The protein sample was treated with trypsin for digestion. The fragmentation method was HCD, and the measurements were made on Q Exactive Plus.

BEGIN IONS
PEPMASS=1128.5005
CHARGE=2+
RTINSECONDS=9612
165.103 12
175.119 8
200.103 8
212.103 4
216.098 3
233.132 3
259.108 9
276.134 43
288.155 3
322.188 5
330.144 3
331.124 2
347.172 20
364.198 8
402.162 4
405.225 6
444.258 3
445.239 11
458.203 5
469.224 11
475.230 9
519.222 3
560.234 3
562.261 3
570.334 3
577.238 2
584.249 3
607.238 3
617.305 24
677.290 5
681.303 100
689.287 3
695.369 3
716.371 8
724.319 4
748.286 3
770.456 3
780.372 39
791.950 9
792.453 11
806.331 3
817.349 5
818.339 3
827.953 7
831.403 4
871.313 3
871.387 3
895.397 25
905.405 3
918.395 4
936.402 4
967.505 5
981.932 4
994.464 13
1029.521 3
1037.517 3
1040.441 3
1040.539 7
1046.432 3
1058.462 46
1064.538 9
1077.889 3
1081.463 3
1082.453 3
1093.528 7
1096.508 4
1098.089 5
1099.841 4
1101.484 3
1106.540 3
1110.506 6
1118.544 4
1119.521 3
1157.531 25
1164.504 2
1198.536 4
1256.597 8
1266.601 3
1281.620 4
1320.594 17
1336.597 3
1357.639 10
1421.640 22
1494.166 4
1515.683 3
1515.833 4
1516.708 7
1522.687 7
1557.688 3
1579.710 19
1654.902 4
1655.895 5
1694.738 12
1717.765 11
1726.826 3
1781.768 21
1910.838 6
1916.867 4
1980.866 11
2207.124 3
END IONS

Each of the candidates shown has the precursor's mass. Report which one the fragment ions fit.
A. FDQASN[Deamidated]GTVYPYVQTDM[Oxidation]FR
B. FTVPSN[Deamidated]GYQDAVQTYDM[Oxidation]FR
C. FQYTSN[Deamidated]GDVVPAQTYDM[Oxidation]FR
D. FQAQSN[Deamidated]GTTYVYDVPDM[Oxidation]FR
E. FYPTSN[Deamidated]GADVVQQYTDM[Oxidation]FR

D
Matched b and y fragment ions: 4 for A, 5 for B, 6 for C, 23 for D and 4 for E.

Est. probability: 0.99
Fragment assignments: 681.303 (y5); 1058.462 (y8); 276.134 (b2); 780.372 (y6); 895.397 (y7); 1157.531 (y9); 617.305 (y5-CH4SO); 1421.640 (y11); 1781.768 (y15); 347.172 (b3); 1579.710 (y13); 1320.594 (y10); 994.464 (y8-CH4SO); 1694.738 (y14); 1717.765 (y15-CH4SO); 1980.866 (y17); 469.224 (y3); 1357.639 (y11-CH4SO); 259.108 (b2-NH3); 475.230 (b4); 175.119 (y1); 200.103 (internal QA); 716.371 (y6-CH4SO); 1256.597 (y10-CH4SO); 1093.528 (y9-CH4SO); 1522.687 (y12); 405.225 (y3-CH4SO); 677.290 (b6); 817.349 (b8-H2O); 322.188 (y2); 458.203 (b4-NH3); 1916.867 (y17-CH4SO); 831.403 (y7-CH4SO); 1198.536 (b11); 918.395 (b9-H2O); 981.932 (y17-H2O++); 1096.508 (precursor-CH4SO++); 936.402 (b9); 402.162 (internal AQSN[Deamidated]); 562.261 (b5); 584.249 (y4); 1557.688 (b14-H2O); 1081.463 (b10-H2O); 1082.453 (b10-NH3); 818.339 (b8-NH3); 330.144 (b3-NH3); 216.098 (internal QS); 331.124 (internal QSN[Deamidated])